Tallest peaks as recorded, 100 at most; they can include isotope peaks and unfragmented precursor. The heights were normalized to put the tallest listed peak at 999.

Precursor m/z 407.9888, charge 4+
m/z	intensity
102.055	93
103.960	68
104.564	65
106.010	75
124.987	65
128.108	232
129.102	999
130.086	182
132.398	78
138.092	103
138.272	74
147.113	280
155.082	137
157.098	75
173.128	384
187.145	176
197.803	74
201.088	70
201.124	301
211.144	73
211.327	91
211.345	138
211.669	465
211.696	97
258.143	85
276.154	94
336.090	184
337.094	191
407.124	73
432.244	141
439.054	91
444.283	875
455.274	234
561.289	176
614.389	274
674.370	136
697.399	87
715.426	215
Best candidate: IRGAGTGTIKIEGVEK (90%)
Error: +0.2 ppm; Bonds covered: 6 of 15; From protein: UDP-N-acetylglucosamine 1-carboxyvinyltransferase 1 (murAA, P70965); Protein positions: 207-222; Measured neutral mass: 1627.926 Da; Order not fixed by the main ion series: I1-G5, T6-K10, G13-V14
Ions assigned: imm. E 102.06, y1-H2O 129.10, y1-NH3 130.09, y1 147.11, y2-H2O 258.14, y2 276.15, y4 432.24, b5 455.27, y5 561.29, y6 674.37

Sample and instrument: organism=Bacillus subtilis subsp. subtilis str. 168. Conditions of this sample: strain: 168. Digestion was done with trypsin. Data acquired on Q Exactive.